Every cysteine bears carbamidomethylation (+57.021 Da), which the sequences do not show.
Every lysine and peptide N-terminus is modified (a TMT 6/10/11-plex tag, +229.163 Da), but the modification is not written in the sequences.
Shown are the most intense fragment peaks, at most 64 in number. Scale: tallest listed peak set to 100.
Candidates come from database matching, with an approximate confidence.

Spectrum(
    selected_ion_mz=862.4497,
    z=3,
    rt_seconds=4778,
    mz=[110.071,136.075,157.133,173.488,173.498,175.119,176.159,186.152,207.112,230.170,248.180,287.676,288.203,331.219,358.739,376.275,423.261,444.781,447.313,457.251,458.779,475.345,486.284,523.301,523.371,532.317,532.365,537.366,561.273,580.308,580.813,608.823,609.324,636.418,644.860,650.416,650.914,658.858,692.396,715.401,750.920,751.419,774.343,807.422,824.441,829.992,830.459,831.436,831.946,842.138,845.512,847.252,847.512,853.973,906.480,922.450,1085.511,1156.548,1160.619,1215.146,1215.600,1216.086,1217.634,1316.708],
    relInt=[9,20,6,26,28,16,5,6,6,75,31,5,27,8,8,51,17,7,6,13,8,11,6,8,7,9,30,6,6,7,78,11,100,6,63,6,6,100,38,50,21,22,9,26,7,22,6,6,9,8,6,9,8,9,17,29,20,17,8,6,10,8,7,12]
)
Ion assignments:
136.075  imm. Y
230.170  intact tag
331.219  a1
358.739  b2++
376.275  y1
423.261  b3++
458.779  b4++
475.345  y2
523.301  b5++
532.365  y3
580.813  b6++
609.324  b7++
658.858  b8++
692.396  y4
715.401  b9++
750.920  b10++
751.419  b10++ 13C
807.422  y5
845.512  b3
922.450  y6
1085.511  y7
1156.548  y8
1160.619  b6
1217.634  b7
1316.708  b8
Best match: EKEAEDGVIAYDDCGVK (confidence 99%)
Mods: only the fixed ones; Chemical formula: C103[13C]12H184N23[15N]3O38S; Calculated monoisotopic mass: 2584.3299 Da; Error: -1.0 ppm; Matched intensity: 63%; Cleavages seen: 15 of 16; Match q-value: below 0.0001; Protein's organism: Sus scrofa; Order taken from the database: E1-K2

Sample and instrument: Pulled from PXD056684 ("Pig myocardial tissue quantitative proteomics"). Source organism: Sus scrofa domesticus. Proteolytic enzyme: trypsin. Spectra from Orbitrap Fusion, fragmentation method HCD.